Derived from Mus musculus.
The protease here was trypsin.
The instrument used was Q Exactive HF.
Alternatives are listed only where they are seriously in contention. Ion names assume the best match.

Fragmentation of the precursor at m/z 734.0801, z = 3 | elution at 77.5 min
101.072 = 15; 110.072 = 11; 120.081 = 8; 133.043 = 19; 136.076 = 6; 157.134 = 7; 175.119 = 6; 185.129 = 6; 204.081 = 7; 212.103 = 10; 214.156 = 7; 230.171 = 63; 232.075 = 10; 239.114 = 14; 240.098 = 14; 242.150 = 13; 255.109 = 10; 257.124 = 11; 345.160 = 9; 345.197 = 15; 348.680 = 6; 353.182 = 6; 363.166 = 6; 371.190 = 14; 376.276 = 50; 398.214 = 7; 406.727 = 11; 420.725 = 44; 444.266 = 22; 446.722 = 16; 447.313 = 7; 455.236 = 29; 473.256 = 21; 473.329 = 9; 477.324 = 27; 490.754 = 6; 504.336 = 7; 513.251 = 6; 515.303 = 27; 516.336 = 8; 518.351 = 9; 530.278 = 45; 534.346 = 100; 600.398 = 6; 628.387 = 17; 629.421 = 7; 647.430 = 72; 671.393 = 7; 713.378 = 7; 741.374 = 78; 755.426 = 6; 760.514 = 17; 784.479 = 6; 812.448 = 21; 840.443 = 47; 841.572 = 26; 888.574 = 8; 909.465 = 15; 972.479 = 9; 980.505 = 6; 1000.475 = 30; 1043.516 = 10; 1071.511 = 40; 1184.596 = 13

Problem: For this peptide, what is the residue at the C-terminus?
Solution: Lysine, written K.

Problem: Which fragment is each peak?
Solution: 376.276 is y1, 477.324 is y2, 534.346 is y3, 647.430 is y4, 760.514 is y5, 888.574 is y6, 345.197 is b1, 473.256 is b2, 530.278 is b3, 741.374 is b5, 840.443 is b6, 1000.475 is b7, 1071.511 is b8, 1184.596 is b9, 516.336 is y3-H2O, 629.421 is y4-H2O, 513.251 is b3-NH3, 713.378 is a5, 812.448 is a6, 972.479 is a7, 1043.516 is a8, 157.134 is internal-AL-CO, 185.129 is internal-AL, 204.081 is internal-C(cam)A-CO, 212.103 is internal-PN, 214.156 is internal-LQ-CO, 232.075 is internal-C(cam)A, 242.150 is internal-LQ, 257.124 is internal-QQ, 345.160 is internal-C(cam)AL, 101.072 is imm(Q), 133.043 is imm(C(cam)), 230.171 is intact tag

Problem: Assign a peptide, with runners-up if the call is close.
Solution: (tmt)-DQGPNVC(cam)ALQQILGTK(tmt)
Match confidence: secure
Competing matches: none close

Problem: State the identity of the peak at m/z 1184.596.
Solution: You are looking at b9 at m/z 1184.596, which corresponds to the first 9 residues (DQGPNVCAL), charge 1+.

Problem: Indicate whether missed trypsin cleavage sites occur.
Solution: It has none.

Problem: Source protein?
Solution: Periostin (Postn, Q62009), residues 40 to 55.

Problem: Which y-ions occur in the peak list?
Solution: y1, y2, y3, y4, y5 and y6.